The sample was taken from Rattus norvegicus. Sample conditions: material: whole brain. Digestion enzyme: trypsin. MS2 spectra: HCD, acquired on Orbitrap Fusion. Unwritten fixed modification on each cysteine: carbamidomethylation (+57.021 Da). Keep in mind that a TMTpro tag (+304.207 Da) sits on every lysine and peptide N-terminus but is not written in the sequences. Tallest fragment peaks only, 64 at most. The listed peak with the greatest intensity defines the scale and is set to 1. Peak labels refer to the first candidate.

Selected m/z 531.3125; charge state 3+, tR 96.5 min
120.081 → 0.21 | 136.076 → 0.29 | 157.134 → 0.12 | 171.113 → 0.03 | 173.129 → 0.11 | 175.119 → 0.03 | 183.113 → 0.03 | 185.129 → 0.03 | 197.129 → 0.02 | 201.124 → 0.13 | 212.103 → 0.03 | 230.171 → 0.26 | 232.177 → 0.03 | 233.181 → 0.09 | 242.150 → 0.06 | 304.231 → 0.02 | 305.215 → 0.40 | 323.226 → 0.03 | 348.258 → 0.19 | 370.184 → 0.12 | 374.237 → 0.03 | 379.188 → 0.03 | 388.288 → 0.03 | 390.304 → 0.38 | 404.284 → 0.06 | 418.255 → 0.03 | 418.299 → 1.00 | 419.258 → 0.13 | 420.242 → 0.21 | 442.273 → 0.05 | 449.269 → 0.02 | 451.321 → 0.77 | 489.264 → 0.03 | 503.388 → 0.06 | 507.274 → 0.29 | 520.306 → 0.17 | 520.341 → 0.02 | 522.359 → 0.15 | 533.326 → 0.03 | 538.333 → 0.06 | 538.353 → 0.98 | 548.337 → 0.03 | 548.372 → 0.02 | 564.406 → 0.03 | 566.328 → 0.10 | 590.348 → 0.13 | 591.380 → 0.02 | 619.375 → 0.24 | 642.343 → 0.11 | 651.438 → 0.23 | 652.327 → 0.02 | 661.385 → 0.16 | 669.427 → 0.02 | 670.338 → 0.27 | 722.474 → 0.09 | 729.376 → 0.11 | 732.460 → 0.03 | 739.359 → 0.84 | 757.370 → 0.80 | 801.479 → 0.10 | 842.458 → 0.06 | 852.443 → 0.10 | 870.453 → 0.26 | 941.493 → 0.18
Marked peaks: y1 +K 451.321; y2 +S 538.353; y3 +L 651.438; y4 +A 722.474; b1 +D 420.242; b2 +S 507.274; b3 +Y 670.338; b4 +S 757.370; b5 +L 870.453; b6 +A 941.493; y2-H2O 520.341; b2-H2O 489.264; b3-H2O 652.327; b4-H2O 739.359; b5-H2O 852.443; a3 642.343; a4 729.376; a5 842.458; int LA-CO 157.134; int SL-CO 173.129; int SL-H2O 183.113; int LA 185.129; int SL 201.124; imm. Y 136.076; intact tag 305.215
Top candidate: DSYSLALSK
Estimated confidence: 99%
Molecular formula: C59[13C]14H120N12[15N]4O22
Calculated mass: 1590.9114 Da
Precursor error: +2.7 ppm
Protein match: Potassium channel subfamily T member 1 (Kcnt1, Q9Z258)
Precursor neutral mass: 1590.916 Da